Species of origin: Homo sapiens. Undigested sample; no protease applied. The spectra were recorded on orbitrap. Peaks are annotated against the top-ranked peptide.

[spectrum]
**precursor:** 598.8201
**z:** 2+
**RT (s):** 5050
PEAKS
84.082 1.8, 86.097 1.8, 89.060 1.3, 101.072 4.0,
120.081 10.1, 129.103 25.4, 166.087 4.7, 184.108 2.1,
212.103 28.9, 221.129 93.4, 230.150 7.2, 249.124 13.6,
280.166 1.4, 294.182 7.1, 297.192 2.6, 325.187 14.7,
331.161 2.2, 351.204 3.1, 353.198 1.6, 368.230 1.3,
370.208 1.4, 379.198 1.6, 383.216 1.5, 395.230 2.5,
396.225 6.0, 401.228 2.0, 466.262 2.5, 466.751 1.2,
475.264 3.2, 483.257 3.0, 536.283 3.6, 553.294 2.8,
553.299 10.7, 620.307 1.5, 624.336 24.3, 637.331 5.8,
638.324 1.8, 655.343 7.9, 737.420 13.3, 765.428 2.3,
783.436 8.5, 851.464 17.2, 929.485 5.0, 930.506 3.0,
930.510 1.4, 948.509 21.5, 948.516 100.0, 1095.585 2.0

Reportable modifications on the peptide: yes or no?
No modifications to list.

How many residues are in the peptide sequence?
Residues: 11.

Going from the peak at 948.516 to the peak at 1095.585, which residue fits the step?
Peak-to-peak difference 147.069; matches phenylalanine (F), residue mass 147.068.

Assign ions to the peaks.
166.087 y1 +F, 294.182 y2 +K, 395.230 y3 +T, 466.262 y4 +A, 553.299 y5 +S, 624.336 y6 +A, 737.420 y7 +I, 851.464 y8 +N, 948.516 y9 +P, 1095.585 y10 +F, 249.124 b2 +TF, 930.506 y9-H2O, 221.129 a2, 184.108 internal-PN-CO, 212.103 internal-PN, 230.150 internal-TK, 325.187 internal-PNI, 331.161 internal-ASAT, 396.225 internal-PNIA, 483.257 internal-PNIAS, 84.082 Imm-K-NH3, 86.097 Imm-L/I, 120.081 Imm-F

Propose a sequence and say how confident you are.
- TFPNIASATKF (confident, 99%)

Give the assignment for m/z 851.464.
m/z 851.464 is assigned as y8, that is, the last 8 residues (NIASATKF), charge 1+.

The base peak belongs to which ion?
The peak at m/z 948.516 belongs to y9, i.e. the last 9 residues (PNIASATKF), charge 1+.

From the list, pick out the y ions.
y1, y2, y3, y4, y5, y6, y7, y8, y9 and y10.

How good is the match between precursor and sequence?
From the calculated m/z, 598.8191, an error of +1.6 ppm follows.